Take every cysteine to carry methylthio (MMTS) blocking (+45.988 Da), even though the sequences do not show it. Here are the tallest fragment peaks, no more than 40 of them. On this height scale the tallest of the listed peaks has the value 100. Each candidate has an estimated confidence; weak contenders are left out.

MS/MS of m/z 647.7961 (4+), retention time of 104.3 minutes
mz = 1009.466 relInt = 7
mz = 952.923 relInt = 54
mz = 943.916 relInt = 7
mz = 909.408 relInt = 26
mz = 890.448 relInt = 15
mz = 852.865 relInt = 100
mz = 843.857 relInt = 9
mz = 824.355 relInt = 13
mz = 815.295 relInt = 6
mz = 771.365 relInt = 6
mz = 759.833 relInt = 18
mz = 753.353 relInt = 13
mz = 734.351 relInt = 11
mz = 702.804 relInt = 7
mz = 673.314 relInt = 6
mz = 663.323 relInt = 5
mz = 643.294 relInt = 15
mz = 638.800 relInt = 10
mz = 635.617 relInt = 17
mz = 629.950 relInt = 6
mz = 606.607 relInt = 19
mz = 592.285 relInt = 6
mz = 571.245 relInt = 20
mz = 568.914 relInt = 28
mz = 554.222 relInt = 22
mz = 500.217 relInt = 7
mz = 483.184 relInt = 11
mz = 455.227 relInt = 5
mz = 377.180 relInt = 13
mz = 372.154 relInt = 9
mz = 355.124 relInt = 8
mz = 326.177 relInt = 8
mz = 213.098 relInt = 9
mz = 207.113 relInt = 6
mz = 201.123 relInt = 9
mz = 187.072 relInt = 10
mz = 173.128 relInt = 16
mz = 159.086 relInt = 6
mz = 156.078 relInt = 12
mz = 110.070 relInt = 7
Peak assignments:
ion	m/z
y1 +H	156.078
y2 +G	213.098
y4 +EL	455.227
y5 +H	592.285
y6 +A	663.323
y7 +A	734.351
y9 +GV	890.448
y13²⁺	702.804
y14²⁺ +N	759.833
y15²⁺ +E	824.355
y16²⁺ +G	852.865
y16³⁺	568.914
y17²⁺ +L	909.408
y17³⁺	606.607
y18²⁺ +S	952.923
y18³⁺	635.617
y19²⁺ +L	1009.466
y19³⁺	673.314
b4	372.154
b6 +QA	571.245
b8 +LS	771.365
y16-H2O²⁺	843.857
y18-H2O²⁺	943.916
b4-NH3	355.124
b5-NH3	483.184
b6-NH3	554.222
b8-H2O	753.353
precursor-H2O⁴⁺	643.294
internal-LS-CO	173.128
internal-GE	187.072
internal-LS	201.123
Imm-H	110.070
Assignment: QGGEQALSLGENCDHIGVAAHELGH (99%)
Formula: C106H166N34O38S2; Calculated mass: 2587.1544 Da; Intensity explained: 89%; Species: Heligmosomoides polygyrus; Measured neutral mass: 2587.155 Da

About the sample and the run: Biological source: Heligmosomoides polygyrus bakeri. Experimental condition: material: excretory-secretory products; time: L4 stage (6 days post infection). Peptides were generated by digestion with trypsin. What were the spectra measured on? LTQ Orbitrap Elite.